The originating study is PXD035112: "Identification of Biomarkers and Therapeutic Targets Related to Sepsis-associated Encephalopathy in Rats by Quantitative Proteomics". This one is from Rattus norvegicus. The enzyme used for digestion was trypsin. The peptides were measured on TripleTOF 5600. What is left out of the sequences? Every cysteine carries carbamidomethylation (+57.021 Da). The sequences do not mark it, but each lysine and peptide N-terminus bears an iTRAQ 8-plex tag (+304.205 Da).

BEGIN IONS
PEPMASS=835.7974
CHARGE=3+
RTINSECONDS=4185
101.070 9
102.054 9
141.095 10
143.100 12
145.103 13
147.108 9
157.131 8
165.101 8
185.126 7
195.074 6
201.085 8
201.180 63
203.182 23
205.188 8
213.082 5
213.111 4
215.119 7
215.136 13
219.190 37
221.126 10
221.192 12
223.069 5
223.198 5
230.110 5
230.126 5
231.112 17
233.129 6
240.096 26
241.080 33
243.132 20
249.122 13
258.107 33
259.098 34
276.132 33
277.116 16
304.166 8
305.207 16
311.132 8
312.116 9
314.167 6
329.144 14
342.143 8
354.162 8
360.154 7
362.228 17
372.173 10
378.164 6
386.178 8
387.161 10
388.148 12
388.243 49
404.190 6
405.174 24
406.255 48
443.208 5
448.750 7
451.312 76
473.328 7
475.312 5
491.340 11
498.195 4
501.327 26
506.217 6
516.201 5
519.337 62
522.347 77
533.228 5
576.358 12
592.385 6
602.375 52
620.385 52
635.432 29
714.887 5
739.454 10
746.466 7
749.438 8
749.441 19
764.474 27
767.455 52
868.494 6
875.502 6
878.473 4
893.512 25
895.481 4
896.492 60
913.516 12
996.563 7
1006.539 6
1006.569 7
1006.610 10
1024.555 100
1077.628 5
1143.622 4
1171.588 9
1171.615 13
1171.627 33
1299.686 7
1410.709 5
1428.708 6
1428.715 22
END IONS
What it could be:
* TITFEQFQEALEELAK, probability 0.99
Mods: only the fixed ones; Formula: C100[13C]14H181N25[15N]2O35; Monoisotopic mass: 2504.3624 Da; Share of listed intensity explained: 69%; Precursor neutral mass: 2504.370 Da; Order taken from the database: none
Explained peaks: 451.312 = y1+; 522.347 = y2+; 635.432 = y3+; 764.474 = y4+; 893.512 = y5+; 1006.610 = y6+; 1077.628 = y7+; 406.255 = b1+; 519.337 = b2+; 620.385 = b3+; 767.455 = b4+; 896.492 = b5+; 1024.555 = b6+; 1171.627 = b7+; 1299.686 = b8+; 1428.715 = b9+; 746.466 = y4-H2O+; 875.502 = y5-H2O+; 501.327 = b2-H2O+; 602.375 = b3-H2O+; 749.441 = b4-H2O+; 878.473 = b5-H2O+; 1006.539 = b6-H2O+; 1410.709 = b9-H2O+; 491.340 = a2+; 592.385 = a3+; 739.454 = a4+; 868.494 = a5+; 1143.622 = a7+; 157.131 = internal-AL-CO; 185.126 = internal-AL; 201.085 = internal-EA; 215.136 = internal-IT; 221.126 = internal-TF-CO; 230.110 = internal-EQ-CO; 231.112 = internal-TF-H2O; 240.096 = internal-EQ-H2O; 243.132 = internal-LE; 249.122 = internal-TF; 258.107 = internal-EQ; 276.132 = internal-QF; 277.116 = internal-FE; 311.132 = internal-QEA-H2O; 314.167 = internal-EAL; 329.144 = internal-QEA; 354.162 = internal-LEE-H2O; 360.154 = internal-TFE-H2O; 372.173 = internal-LEE; 378.164 = internal-TFE; 387.161 = internal-FEQ-H2O; 404.190 = internal-QFQ; 405.174 = internal-FEQ; 443.208 = internal-EALE; 506.217 = internal-TFEQ; 533.228 = internal-EQFQ; 101.070 = Imm-Q; 102.054 = Imm-E; 305.207 = whole tag